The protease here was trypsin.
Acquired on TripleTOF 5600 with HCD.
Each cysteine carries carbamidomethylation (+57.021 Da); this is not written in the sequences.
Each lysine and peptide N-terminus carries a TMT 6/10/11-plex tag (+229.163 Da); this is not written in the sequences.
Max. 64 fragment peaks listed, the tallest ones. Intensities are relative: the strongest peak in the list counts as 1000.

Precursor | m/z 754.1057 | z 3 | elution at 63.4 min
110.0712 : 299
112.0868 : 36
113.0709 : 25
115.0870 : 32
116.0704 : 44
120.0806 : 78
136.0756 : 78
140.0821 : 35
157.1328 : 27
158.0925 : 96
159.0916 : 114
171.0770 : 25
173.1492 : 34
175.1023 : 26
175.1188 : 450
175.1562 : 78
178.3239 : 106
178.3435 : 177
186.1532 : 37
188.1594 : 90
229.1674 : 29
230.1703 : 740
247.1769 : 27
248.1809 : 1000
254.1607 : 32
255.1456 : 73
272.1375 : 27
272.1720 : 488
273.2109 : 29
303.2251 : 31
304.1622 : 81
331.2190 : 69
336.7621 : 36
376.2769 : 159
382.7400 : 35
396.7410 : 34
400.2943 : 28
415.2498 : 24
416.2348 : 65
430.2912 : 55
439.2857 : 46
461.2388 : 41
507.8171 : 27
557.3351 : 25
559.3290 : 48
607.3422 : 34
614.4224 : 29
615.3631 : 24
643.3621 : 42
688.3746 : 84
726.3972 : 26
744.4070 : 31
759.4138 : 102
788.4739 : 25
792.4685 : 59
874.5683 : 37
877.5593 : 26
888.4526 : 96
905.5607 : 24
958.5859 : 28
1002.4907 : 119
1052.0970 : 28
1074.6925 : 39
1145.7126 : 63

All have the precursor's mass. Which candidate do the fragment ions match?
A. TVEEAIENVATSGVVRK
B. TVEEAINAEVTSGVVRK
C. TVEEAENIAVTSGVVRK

Chosen: C (TVEEAENIAVTSGVVRK).

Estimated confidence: firm, 99%
Fragment assignments: [(112.0868, "immonium R-NH3"), (230.1703, "cleaved tag"), (303.2251, "a1"), (331.2190, "b1"), (376.2769, "y1"), (430.2912, "b2"), (559.3290, "b3"), (614.4224, "y3-NH3"), (688.3746, "b4"), (759.4138, "b5"), (874.5683, "y6"), (888.4526, "b6"), (958.5859, "y7-NH3"), (1002.4907, "b7"), (1074.6925, "y8"), (1145.7126, "y9")]